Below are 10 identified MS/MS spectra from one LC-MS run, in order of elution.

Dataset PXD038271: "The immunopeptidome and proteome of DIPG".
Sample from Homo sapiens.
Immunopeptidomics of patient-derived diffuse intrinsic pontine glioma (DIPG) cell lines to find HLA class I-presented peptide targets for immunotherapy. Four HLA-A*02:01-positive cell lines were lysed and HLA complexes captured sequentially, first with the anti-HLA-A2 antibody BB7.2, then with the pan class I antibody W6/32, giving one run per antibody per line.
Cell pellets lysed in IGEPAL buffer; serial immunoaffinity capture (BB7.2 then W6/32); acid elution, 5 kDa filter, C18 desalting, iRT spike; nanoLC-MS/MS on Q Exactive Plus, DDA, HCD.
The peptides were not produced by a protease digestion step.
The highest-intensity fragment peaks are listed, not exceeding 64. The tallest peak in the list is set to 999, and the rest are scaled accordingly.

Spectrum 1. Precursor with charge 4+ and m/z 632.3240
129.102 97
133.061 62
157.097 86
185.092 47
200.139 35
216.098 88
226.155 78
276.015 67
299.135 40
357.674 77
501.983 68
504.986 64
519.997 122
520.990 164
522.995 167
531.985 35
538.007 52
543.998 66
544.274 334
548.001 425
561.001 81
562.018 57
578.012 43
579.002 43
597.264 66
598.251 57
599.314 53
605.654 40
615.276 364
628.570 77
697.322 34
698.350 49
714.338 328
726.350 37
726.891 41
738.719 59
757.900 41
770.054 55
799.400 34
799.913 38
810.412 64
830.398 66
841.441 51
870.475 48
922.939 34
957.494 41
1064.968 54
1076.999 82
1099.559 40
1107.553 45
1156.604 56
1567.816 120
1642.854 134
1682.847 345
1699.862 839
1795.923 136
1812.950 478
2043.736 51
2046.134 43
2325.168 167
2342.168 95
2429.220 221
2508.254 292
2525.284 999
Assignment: PSQSTNVLGEAKKLNESQAPKADN
Match confidence: 90%
Precursor error: -2.1 ppm | Bond coverage: 11 of 23 | Measured neutral mass: 2525.267 Da
Annotation: 133.061 (y1 +N); 544.274 (y5); 830.398 (y8 +SQA); 1642.854 (y15); 1699.862 (y16 +G); 1812.950 (y17 +L); 1107.553 (y21++); 738.719 (y21+++); 2342.168 (y22 +Q); 2429.220 (y23 +S); 810.412 (y23+++); 185.092 (b2 +PS); 615.276 (b6); 714.338 (b7 +V); 1567.816 (b15); 726.350 (y7-NH3); 1682.847 (y16-NH3); 841.441 (y16-H2O++); 1795.923 (y17-NH3); 2325.168 (y22-NH3); 597.264 (b6-H2O); 598.251 (b6-NH3); 697.322 (b7-NH3); 157.097 (a2); 200.139 (int AK); 216.098 (int SQ); 226.155 (int PK)

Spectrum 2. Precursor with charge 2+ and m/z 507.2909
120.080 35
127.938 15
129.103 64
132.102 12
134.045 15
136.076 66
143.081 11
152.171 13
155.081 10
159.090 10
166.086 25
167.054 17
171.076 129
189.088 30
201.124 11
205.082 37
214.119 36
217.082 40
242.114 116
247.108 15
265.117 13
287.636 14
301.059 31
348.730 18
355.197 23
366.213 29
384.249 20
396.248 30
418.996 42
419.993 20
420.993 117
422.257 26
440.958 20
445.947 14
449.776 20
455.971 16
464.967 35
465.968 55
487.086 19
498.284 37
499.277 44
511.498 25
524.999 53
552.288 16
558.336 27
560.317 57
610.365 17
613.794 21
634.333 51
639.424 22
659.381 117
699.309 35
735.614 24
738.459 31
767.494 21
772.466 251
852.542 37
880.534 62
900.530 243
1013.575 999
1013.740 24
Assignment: (ac)-AGALVRKAAD
Match confidence: 99%
Precursor error: +0.7 ppm | Bond coverage: 9 of 9 | Measured neutral mass: 1012.567 Da
Annotation: 134.045 (y1 +D); 205.082 (y2 +A); 560.317 (y5 +RKA); 659.381 (y6 +V); 772.466 (y7 +L); 422.257 (y8++ +A); 900.530 (y9 +G); 171.076 (b2 +(ac)-AG); 242.114 (b3 +A); 355.197 (b4 +L); 610.365 (b6 +VR); 738.459 (b7 +K); 880.534 (b9 +AA); 396.248 (b8-H2O++); 143.081 (a2); 214.119 (a3); 852.542 (a9); 498.284 (precursor-H2O++); 1013.575 (precursor)

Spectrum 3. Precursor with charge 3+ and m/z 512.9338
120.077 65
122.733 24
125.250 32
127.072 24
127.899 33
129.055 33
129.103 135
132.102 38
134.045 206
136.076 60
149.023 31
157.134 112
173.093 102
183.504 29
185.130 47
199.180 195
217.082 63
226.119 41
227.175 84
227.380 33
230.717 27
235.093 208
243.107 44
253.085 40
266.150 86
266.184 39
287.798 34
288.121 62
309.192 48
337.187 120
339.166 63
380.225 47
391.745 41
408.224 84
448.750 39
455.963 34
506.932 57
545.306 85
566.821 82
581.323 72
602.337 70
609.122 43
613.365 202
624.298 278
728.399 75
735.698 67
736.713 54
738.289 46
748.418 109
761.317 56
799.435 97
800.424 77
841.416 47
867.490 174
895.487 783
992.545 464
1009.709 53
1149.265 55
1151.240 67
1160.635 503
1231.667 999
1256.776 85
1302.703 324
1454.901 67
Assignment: GGQVLRHFPPAAATD
Match confidence: 99%
Precursor error: -3.2 ppm | Bond coverage: 9 of 14 | Measured neutral mass: 1535.780 Da
Annotation: 134.045 (y1 +D); 235.093 (y2 +T); 243.107 (b3 +GGQ); 748.418 (b7); 895.487 (b8 +F); 992.545 (b9 +P); 545.306 (b10++ +P); 1160.635 (b11 +A); 1231.667 (b12 +A); 1302.703 (b13 +A); 217.082 (y2-H2O); 288.121 (y3-H2O); 624.298 (y7-H2O); 867.490 (a8); 506.932 (precursor-H2O+++); 173.093 (int AT); 266.150 (int PPA); 337.187 (int PPAA); 408.224 (int PPAAA)

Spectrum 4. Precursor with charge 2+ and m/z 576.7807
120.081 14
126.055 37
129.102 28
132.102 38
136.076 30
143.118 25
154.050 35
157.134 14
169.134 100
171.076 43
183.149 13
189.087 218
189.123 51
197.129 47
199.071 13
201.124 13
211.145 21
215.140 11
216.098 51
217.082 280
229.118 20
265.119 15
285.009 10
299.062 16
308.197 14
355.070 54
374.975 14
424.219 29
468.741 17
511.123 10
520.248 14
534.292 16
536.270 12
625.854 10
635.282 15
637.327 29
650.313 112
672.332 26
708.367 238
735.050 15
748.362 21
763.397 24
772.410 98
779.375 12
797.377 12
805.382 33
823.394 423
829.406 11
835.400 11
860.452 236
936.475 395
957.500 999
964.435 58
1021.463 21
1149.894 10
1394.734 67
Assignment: SEIDARYEGL
Match confidence: 99%
Precursor error: +0.8 ppm | Bond coverage: 8 of 9 | Measured neutral mass: 1151.547 Da
Annotation: 132.102 (y1 +L); 189.123 (y2 +G); 637.327 (y5 +RYE); 708.367 (y6 +A); 823.394 (y7 +D); 936.475 (y8 +I); 468.741 (y8++); 217.082 (b2 +SE); 672.332 (b6); 835.400 (b7 +Y); 964.435 (b8 +E); 1021.463 (b9 +G); 805.382 (y7-H2O); 199.071 (b2-H2O); 189.087 (a2); 201.124 (int ID-CO); 229.118 (int ID); 520.248 (int ARYE); 136.076 (immonium Y)

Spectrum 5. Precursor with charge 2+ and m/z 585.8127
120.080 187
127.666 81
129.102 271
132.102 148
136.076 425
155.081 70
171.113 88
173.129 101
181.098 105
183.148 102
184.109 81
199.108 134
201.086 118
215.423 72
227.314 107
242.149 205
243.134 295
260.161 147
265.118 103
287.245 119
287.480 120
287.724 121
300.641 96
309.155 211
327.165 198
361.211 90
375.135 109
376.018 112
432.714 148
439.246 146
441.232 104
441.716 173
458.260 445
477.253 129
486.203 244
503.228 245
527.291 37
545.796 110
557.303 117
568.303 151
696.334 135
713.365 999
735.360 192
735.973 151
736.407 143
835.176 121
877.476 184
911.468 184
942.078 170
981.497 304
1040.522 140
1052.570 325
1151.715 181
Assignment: KEMNPLPTQL
Match confidence: 99%
Precursor error: -0.5 ppm | Bond coverage: 6 of 9 | Measured neutral mass: 1169.611 Da
Annotation: 132.102 (y1 +L); 260.161 (y2 +Q); 361.211 (y3 +T); 458.260 (y4 +P); 503.228 (b4); 300.641 (b5++ +P); 713.365 (b6 +L); 911.468 (b8 +PT); 242.149 (y2-H2O); 243.134 (y2-NH3); 441.232 (y4-NH3); 486.203 (b4-NH3); 696.334 (b6-NH3); 309.155 (int PTQ-H2O); 327.165 (int PTQ); 375.135 (int EMN)

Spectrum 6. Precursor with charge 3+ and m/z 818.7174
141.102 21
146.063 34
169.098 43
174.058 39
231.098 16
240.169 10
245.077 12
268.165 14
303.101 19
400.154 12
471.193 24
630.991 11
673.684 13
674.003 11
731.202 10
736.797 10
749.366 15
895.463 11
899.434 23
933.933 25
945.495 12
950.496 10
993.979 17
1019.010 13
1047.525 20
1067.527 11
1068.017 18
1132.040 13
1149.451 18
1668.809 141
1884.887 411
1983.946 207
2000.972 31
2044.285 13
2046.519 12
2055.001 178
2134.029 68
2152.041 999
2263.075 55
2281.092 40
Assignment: (ac)-MEPAVSEPMRDQVARTHLTED
Match confidence: 90%
Precursor error: -0.5 ppm | Bond coverage: 7 of 20 | Measured neutral mass: 2453.130 Da
Annotation: 1668.809 (y14); 899.434 (y15++ +E); 1884.887 (y16 +S); 1983.946 (y17 +V); 2055.001 (y18 +A); 2152.041 (y19 +P); 2281.092 (y20 +E); 174.058 (b1 +(ac)-M); 303.101 (b2 +E); 400.154 (b3 +P); 471.193 (b4 +A); 245.077 (y2-H2O); 933.933 (y16-H2O++); 2134.029 (y19-H2O); 1067.527 (y19-H2O++); 1068.017 (y19-NH3++); 2263.075 (y20-H2O); 1132.040 (y20-H2O++); 146.063 (a1); 141.102 (int PA-CO); 169.098 (int PA); 231.098 (int TE); 268.165 (int PAV)

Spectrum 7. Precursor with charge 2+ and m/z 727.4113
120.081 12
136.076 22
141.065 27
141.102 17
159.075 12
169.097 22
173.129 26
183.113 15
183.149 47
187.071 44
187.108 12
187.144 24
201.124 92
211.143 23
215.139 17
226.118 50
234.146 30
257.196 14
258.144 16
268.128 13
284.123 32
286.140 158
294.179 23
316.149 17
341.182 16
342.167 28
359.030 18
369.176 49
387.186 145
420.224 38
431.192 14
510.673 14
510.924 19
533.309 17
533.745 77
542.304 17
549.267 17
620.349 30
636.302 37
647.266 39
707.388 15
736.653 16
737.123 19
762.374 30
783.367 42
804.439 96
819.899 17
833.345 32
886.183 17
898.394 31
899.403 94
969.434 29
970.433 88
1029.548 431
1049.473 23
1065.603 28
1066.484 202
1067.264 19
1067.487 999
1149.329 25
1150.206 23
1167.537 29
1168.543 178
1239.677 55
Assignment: LTPLPQPNRALSF
Match confidence: 85%
Other possibilities: none of these, 15%
Precursor error: -0.6 ppm | Bond coverage: 4 of 12 | Measured neutral mass: 1452.808 Da
Annotation: 707.388 (y6); 804.439 (y7 +P); 1029.548 (y9 +PQ); 1239.677 (y11 +PL); 620.349 (y11++); 215.139 (b2 +LT); 294.179 (b3-H2O); 187.144 (a2); 120.081 (immonium F)

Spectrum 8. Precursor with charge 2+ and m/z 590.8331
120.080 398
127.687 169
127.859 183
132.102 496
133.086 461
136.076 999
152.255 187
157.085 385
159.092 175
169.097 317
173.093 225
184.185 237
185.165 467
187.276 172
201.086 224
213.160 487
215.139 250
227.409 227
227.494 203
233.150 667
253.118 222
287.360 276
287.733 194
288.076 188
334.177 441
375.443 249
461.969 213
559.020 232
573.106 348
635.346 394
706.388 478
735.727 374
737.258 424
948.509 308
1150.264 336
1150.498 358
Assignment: AEIAHIALETL
Match confidence: 99%
Precursor error: +1.4 ppm | Bond coverage: 5 of 10 | Measured neutral mass: 1179.652 Da
Annotation: 132.102 (y1 +L); 233.150 (y2 +T); 201.086 (b2 +AE); 635.346 (b6); 706.388 (b7 +A); 948.509 (b9 +LE); 215.139 (y2-H2O); 173.093 (a2)

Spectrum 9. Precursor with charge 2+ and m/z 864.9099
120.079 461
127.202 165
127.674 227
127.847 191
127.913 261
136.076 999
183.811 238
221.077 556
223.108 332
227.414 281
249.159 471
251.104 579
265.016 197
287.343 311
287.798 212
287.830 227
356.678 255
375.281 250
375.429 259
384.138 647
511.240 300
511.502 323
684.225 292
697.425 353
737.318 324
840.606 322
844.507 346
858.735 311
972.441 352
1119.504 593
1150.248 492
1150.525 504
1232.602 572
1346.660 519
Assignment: SNKYSTFSGFIIYSD
Match confidence: 90%
Precursor error: +0.6 ppm | Bond coverage: 5 of 14 | Measured neutral mass: 1727.805 Da
Annotation: 221.077 (y2 +SD); 384.138 (y3 +Y); 972.441 (b9); 1119.504 (b10 +F); 1232.602 (b11 +I); 120.079 (immonium F); 136.076 (immonium Y)

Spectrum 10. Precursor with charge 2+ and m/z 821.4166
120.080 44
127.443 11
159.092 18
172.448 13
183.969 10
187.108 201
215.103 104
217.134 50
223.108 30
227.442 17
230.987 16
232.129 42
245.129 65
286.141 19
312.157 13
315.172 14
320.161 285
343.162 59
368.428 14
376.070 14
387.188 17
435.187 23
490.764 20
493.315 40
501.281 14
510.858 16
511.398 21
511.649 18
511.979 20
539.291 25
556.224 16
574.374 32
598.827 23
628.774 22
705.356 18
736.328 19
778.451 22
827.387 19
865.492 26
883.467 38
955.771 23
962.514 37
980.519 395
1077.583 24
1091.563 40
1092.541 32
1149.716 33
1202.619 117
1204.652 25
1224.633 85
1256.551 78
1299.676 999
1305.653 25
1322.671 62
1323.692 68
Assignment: DVQPPGLKVWSDPFG
Match confidence: 90%
Precursor error: -0.7 ppm | Bond coverage: 6 of 14 | Measured neutral mass: 1640.819 Da
Annotation: 223.108 (y2 +FG); 320.161 (y3 +P); 435.187 (y4 +D); 1202.619 (y11); 1299.676 (y12 +P); 215.103 (b2 +DV); 343.162 (b3 +Q); 1322.671 (b12); 1305.653 (b12-NH3); 187.108 (a2); 217.134 (int PF-CO); 245.129 (int PF); 493.315 (int PPGLK); 501.281 (int KVWS); 120.080 (immonium F); 159.092 (immonium W)